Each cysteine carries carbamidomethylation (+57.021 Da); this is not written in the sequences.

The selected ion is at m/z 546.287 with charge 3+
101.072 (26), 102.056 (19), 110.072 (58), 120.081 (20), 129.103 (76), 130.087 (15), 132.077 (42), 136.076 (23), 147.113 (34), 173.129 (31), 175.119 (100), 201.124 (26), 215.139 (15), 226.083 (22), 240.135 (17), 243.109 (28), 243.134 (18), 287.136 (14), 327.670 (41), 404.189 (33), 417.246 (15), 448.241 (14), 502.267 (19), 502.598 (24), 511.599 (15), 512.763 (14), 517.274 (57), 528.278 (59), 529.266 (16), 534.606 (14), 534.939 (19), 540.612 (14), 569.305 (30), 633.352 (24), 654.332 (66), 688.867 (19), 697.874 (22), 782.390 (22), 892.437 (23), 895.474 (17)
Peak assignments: 101.072 [Imm-Q]; 102.056 [Imm-E]; 110.072 [Imm-H]; 175.119 [y(1)]; 215.139 [internal LE-CO]; 226.083 [b(2)-NH3]; 243.109 [b(2)]; 243.134 [internal LE]; 327.670 [y(5)^2]; 404.189 [y(3)]; 448.241 [y(7)^2]; 512.763 [y(8)^2]; 517.274 [y(4)]; 540.612 [prec-NH3^3]; 569.305 [y(9)^2]; 633.352 [y(10)^2]; 654.332 [y(5)]; 688.867 [y(11)-H2O^2]; 697.874 [y(11)^2]; 782.390 [y(6)]; 895.474 [y(7)]
Match: NQEKLELQHLNDR - secure
PTMs: none | Elemental formula: C68H113N23O24 | Explained intensity: 57% | Observed mass: 1635.839 Da

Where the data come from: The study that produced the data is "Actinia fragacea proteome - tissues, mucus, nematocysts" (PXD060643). The sample was prepared from Actinia fragacea. Sample conditions: extract: SDT buffer protein extract, trypsin digest. The peptides result from digestion with trypsin. Data were collected with HCD fragmentation on Q Exactive HF.